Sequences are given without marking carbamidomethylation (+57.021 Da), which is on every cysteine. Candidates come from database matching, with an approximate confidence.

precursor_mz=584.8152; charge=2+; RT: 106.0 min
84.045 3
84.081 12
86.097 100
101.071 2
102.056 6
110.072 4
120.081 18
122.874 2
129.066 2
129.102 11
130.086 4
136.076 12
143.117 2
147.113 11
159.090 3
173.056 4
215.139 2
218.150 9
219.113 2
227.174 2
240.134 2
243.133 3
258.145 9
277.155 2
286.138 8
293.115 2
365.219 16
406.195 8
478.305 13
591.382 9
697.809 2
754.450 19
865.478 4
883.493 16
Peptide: DGLEYLLFAK (99%)
Modifications: none; Calculated mass: 1167.6176 Da; Precursor error: -1.5 ppm; Matched intensity: 94%; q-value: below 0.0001; Precursor neutral mass: 1167.616 Da; Residues the ladder does not order: D1-G2
Interpreted peaks: {"84.045": "imm. E-H2O", "84.081": "imm. K-NH3", "86.097": "imm. L/I", "102.056": "imm. E", "120.081": "imm. F", "129.102": "y1-H2O", "130.086": "y1-NH3", "136.076": "imm. Y", "147.113": "y1", "173.056": "b2", "215.139": "internal-LE-CO", "218.150": "y2", "219.113": "internal-FA", "227.174": "internal-LL", "243.133": "internal-LE", "258.145": "a3", "277.155": "internal-YL", "286.138": "b3", "293.115": "internal-EY", "365.219": "y3", "406.195": "internal-LEY", "478.305": "y4", "591.382": "y5", "754.450": "y6", "865.478": "y7-H2O", "883.493": "y7"}

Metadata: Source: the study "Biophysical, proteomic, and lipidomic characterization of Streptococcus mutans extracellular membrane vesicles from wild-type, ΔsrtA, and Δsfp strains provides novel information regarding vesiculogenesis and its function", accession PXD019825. Sample origin: Streptococcus mutans serotype C. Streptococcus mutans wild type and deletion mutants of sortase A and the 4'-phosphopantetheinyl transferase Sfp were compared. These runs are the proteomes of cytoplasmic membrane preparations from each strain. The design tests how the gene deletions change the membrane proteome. Recorded for this sample: material: cytoplasmic membrane; medium: Terleckyj defined medium; genotype: srtA deletion. Proteins were subjected to digestion with trypsin. Instrument: Q Exactive HF.